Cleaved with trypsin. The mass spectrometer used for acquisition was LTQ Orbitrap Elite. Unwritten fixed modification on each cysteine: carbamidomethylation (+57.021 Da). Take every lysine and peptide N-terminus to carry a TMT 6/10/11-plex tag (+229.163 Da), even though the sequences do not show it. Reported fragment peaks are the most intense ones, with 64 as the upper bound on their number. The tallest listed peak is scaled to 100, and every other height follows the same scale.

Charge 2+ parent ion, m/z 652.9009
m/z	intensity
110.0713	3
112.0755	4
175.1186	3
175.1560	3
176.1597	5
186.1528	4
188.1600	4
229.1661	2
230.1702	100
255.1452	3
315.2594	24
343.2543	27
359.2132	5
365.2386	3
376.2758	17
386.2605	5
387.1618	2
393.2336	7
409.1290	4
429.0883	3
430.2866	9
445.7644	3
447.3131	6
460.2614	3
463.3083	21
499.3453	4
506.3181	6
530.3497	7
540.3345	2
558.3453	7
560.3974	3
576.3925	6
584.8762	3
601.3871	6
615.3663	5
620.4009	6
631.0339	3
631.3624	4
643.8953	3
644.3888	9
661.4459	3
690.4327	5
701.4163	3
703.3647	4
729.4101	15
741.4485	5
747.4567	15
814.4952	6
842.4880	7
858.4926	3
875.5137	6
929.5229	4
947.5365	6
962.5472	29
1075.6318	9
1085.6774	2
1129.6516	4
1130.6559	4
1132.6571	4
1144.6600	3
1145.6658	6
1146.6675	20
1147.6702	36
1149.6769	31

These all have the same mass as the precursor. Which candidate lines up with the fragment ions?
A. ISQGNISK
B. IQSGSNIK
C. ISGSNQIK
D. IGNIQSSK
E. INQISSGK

Answer: A

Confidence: secure
Peak assignments: 230.1702: tag ion, 962.5472: y7, 343.2543: b1, 315.2594: a1, 463.3083: y2, 376.2758: y1, 747.4567: y5, 729.4101: b5, 644.3888: parent-NH3++, 430.2866: b2, 842.4880: b6, 558.3453: b3, 530.3497: a3, 576.3925: y3, 814.4952: a6, 875.5137: y6, 690.4327: y4, 615.3663: b4, 929.5229: b7, 643.8953: parent-H2O++, 701.4163: a5, 858.4926: y6-NH3, 387.1618: internal-SQGN, 540.3345: b3-H2O